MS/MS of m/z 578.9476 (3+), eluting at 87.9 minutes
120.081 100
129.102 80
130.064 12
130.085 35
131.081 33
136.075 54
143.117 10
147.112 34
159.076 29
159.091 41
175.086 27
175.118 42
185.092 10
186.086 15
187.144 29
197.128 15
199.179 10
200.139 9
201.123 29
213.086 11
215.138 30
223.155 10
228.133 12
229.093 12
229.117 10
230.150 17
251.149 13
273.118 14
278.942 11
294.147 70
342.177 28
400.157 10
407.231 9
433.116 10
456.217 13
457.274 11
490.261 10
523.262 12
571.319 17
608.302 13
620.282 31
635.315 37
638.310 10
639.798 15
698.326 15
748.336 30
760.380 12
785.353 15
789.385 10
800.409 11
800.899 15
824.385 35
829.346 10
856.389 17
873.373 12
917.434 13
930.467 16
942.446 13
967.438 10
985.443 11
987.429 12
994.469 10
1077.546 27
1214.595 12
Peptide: ASGQLHFDMLNNIM[Oxidation]K
Estimated probability: 99%
Competing matches: none found
Chemical formula: C74H119N21O23S2
Precursor mass error: -1.1 ppm
Backbone bonds with an ion: 9 of 14
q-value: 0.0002
From protein: ABC-type glutathione-S-conjugate transporter (MEDL_18528, A0A8S3RAR4)
Taxon: Mytilus edulis
Measured neutral mass: 1733.821 Da
Residues whose order the peaks leave open: A1-S2, G3-L5, H6-F7
Explained peaks: y1 (147.112); y2 (294.147); y3 (407.231); y5 (635.315); y8 (994.469); y10^2 (639.798); b2 (159.076); b8 (856.389); b9 (987.429); y1-18 (129.102); y1-17 (130.085); y2-64 (230.150); y4-64 (457.274); y5-64 (571.319); y8-64 (930.467); y10-64 (1214.595); a2 (131.081); internal SGQ (273.118); internal LNN (342.177); internal HFD (400.157); imm F (120.081)

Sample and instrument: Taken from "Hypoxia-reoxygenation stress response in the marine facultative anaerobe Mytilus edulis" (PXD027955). Sample species: Mytilus edulis. Peptides were generated by digestion with trypsin. MS/MS acquired on Q Exactive.